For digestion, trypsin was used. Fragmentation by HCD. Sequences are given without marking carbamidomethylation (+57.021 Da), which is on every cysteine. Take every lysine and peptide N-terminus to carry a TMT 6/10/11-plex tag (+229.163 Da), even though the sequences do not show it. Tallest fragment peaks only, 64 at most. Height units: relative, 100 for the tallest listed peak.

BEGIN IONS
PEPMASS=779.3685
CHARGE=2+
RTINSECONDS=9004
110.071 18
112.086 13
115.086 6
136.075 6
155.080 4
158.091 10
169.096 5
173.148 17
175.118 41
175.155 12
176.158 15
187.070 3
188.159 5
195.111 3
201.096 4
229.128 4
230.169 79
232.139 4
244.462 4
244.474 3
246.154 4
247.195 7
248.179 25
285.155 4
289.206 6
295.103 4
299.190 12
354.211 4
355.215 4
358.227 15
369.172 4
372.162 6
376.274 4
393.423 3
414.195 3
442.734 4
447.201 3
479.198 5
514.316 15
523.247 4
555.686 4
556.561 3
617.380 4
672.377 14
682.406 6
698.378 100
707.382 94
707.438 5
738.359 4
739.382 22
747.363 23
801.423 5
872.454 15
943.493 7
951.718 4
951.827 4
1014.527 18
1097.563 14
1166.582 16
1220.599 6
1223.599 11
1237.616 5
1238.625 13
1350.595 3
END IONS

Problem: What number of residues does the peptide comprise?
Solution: It contains 14 residues.

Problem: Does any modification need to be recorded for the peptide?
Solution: The answer is yes: phosphorylation on S1 and oxidation on M2.

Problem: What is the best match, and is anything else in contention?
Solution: S[Phospho]M[Oxidation]AAAEAAAAAAAR - 0.99

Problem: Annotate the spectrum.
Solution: R-NH3 immonium 112.086 | y1-NH3 158.091 | y1 175.118 | y2-NH3 229.128 | intact tag 230.169 | y2 246.154 | a1 369.172 | y8 672.377 | parent-CH4SO++ 747.363 | y9 801.423 | y10 872.454 | y11 943.493 | y12 1014.527 | y13-CH4SO 1097.563

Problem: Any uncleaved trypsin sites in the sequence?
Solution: Missed cleavages: none.

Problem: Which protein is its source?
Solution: Uncharacterized protein (CHLRE_14g630200v5, A0A2K3CYM6), residues 338 to 351.

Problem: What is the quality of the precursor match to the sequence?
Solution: The m/z calculates to 779.3683, so the error is +0.2 ppm.

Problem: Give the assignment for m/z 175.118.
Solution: Assignment for m/z 175.118: y1, i.e. the last residue (R), charge 1+.